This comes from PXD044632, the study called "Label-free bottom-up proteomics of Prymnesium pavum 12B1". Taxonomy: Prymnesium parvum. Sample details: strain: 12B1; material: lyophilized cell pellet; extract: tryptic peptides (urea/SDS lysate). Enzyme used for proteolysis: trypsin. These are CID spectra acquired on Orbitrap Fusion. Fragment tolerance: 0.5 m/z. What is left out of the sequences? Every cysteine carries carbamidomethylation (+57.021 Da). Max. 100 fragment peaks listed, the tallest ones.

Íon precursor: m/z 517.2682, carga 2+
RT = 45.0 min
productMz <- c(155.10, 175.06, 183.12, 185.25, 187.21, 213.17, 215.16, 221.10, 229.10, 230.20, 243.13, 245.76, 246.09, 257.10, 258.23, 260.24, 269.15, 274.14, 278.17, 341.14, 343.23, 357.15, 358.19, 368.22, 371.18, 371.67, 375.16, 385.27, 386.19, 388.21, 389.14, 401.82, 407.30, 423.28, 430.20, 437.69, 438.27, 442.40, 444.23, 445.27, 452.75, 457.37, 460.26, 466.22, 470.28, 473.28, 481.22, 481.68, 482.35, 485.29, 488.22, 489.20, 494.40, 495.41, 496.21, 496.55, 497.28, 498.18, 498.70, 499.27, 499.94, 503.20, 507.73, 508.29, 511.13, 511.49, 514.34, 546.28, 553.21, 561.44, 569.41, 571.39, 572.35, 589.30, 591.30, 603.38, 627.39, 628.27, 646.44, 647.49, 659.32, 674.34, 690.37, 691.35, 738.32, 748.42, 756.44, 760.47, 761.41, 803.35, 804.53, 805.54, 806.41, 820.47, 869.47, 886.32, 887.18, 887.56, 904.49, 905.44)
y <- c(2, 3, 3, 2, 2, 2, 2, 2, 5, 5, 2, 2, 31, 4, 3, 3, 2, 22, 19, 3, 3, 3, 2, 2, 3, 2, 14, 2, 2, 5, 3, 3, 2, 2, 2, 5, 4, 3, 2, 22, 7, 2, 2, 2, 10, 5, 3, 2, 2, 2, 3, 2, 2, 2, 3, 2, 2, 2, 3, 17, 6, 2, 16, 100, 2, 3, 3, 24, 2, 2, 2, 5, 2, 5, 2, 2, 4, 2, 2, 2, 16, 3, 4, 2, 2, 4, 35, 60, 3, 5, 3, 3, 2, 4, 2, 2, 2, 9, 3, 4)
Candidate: CLTLTGPSGK
Estimated confidence: 99%
Other candidates: none in contention
PTMs: only the fixed ones
Molecular formula: C43H76N12O15S
Theoretical neutral mass: 1032.5274 Da
Mass error: -5.3 ppm
Matched intensity: 54%
Backbone bonds with an ion: 6 of 9
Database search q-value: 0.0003
Species: Prymnesium parvum
Order taken from the database: C1-L2, P7-G9
Labelled peaks: 246.09 [a2]; 274.14 [b2]; 357.15 [b3-H2O]; 371.18 [y4-NH3]; 375.16 [b3]; 388.21 [y4]; 445.27 [y5]; 470.28 [b4-H2O]; 488.22 [b4]; 508.29 [precursor-H2O++]; 546.28 [y6]; 571.39 [b5-H2O]; 572.35 [b5-H2O isotope]; 589.30 [b5]; 646.44 [b6]; 659.32 [y7]; 760.47 [y8]; 761.41 [y8 isotope]; 887.56 [b9]